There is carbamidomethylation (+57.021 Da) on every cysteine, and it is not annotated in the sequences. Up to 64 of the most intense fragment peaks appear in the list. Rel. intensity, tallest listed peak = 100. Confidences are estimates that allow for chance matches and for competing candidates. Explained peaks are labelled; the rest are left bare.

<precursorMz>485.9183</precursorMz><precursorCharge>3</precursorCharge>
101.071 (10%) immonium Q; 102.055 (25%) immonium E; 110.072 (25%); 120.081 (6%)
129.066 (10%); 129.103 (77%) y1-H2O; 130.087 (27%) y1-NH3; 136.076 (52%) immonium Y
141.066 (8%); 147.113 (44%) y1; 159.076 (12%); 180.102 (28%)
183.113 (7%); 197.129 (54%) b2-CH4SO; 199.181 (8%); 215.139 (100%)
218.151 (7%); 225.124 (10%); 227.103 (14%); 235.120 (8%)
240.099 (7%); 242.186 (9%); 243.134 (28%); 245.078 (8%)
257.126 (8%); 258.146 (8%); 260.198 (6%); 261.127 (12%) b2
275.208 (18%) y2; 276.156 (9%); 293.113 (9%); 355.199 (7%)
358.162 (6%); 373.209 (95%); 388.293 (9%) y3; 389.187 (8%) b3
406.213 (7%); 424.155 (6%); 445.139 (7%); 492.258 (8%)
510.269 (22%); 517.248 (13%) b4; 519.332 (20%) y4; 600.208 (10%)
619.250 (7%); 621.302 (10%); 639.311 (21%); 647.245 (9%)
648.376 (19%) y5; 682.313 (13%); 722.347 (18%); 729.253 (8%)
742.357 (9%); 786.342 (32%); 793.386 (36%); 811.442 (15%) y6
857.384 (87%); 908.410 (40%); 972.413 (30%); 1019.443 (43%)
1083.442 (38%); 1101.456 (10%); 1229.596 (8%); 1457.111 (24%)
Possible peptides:
  LM(ox)QQQYEMLKK, probability 99%
Elemental formula: C63H106N16O19S2
Calculated mass: 1454.7262 Da
Bonds covered: 9 of 10
Protein match: Efflux RND transporter periplasmic adaptor subunit (FUT82_12195, A0A0B7GRZ7)
Stretches of unproven order: L1-M2
Probably mixed in: ELLEDAM(ox)EHPEK (3+, m/z 486.23): b2 243.134, y2 276.156, y3 373.209, y4 510.269, y5 639.311, y6 786.342, y7 857.384, y8 972.413, y9 1101.456

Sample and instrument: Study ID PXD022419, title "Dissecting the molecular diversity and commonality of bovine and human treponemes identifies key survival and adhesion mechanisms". The sample: organism: Treponema phagedenis; material: cell pellet. The protein sample was treated with trypsin for digestion. The mass spectrometer was Q Exactive.